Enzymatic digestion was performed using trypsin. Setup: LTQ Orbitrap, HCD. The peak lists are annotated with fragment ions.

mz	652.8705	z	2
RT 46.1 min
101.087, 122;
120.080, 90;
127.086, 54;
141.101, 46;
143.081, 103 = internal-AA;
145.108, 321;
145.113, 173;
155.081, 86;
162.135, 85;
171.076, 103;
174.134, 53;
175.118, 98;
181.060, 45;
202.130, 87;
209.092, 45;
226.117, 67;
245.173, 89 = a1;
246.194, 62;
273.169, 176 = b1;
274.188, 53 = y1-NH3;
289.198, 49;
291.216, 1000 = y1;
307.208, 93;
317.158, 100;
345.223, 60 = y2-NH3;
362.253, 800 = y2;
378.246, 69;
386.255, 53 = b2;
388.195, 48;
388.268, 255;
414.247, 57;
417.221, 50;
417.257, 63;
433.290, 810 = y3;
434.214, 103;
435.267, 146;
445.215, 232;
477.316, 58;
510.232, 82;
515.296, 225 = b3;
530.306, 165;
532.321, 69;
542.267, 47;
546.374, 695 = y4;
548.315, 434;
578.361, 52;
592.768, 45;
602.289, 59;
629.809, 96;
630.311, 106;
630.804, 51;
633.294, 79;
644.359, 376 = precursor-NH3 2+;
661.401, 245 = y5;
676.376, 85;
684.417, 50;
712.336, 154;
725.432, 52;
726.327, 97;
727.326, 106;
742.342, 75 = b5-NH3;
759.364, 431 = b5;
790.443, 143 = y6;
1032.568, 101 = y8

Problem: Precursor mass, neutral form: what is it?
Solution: Neutral mass = 2 × (m/z − 1.00728) = 1303.726 Da.

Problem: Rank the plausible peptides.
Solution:
#1 [iTRAQ4plex]-QLEEDIAAK[iTRAQ4plex] [99%]

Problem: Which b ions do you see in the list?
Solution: b1, b2, b3 and b5.